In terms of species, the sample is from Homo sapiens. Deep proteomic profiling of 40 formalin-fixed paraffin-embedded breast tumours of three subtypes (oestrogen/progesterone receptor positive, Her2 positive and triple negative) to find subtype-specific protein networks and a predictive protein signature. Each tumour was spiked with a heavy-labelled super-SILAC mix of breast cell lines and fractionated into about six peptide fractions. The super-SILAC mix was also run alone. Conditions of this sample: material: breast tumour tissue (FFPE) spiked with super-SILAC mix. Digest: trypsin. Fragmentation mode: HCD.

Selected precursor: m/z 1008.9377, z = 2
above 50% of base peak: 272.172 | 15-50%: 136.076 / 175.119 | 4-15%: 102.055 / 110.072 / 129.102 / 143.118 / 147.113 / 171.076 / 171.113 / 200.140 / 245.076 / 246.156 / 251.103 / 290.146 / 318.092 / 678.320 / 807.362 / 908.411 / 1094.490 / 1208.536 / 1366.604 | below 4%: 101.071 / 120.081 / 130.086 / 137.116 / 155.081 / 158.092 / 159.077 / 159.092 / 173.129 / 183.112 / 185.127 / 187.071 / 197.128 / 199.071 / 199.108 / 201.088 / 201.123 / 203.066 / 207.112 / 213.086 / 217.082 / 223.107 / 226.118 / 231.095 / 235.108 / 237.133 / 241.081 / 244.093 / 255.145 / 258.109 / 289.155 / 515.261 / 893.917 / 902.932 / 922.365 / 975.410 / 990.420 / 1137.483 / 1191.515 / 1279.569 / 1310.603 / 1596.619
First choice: VAYSN(deam)DSANWTEYQDPR (very likely)
Modifications: deamidation on N5
Formula: C87H121N23O33
Monoisotopic mass: 2015.8497 Da
Mass error: +5.5 ppm
Matched intensity: 69%
Backbone bonds with an ion: 11 of 16
Neutral mass: 2015.861 Da
Annotated peaks:
  175.119 y1
  272.172 y2
  515.261 y4
  678.320 y5
  807.362 y6
  908.411 y7
  1094.490 y8
  1208.536 y9
  1279.569 y10
  1366.604 y11
  171.113 b2
  158.092 y1-NH3
  255.145 y2-NH3
  1191.515 y9-NH3
  143.118 a2
  159.077 int SA
  203.066 int SN(deam)
  207.112 int AY-CO
  213.086 int DP
  223.107 int YS-CO
  235.108 int AY
  244.093 int QD
  251.103 int YS
  318.092 int SN(deam)D
  101.071 immonium Q
  102.055 immonium E
  136.076 immonium Y
  159.092 immonium W